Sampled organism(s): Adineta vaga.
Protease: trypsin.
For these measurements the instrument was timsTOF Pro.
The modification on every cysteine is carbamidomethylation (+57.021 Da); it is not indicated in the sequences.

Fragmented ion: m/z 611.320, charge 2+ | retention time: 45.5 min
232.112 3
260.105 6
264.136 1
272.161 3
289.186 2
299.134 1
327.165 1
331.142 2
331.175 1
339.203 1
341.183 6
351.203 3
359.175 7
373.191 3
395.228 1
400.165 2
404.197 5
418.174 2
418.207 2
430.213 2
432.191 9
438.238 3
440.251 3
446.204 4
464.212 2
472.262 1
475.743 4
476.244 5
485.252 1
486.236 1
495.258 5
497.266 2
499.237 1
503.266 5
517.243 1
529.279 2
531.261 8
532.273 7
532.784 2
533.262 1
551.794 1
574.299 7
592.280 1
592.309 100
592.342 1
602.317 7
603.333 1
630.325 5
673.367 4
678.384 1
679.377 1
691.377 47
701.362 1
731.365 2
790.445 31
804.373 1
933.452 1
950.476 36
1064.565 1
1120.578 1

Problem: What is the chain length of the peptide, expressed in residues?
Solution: 12 residues in total.

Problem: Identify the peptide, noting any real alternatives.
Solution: TGICVVPGSGFK
Certainty: confident
Next best: none

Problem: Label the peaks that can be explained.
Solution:
int CV-CO: 232.112
int CV: 260.105
b3: 272.161
int PGSG: 299.134
int GIC: 331.142
int VPGS: 341.183
y3: 351.203
int CVV: 359.175
int ICV: 373.191
a4: 404.197
int GICV: 430.213
b4: 432.191
y4: 438.238
int PGSGF: 446.204
int ICVV: 472.262
y9++: 475.743
y9++ isotope: 476.244
y5: 495.258
a5: 503.266
b5: 531.261
y11-H2O++: 551.794
y6-H2O: 574.299
y6: 592.309
prec-H2O++: 602.317
b6: 630.325
y7-H2O: 673.367
y7: 691.377
y8: 790.445
y9-NH3: 933.452
y9: 950.476
y11: 1120.578

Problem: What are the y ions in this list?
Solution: y3, y4, y5, y6, y7, y8, y9 and y11.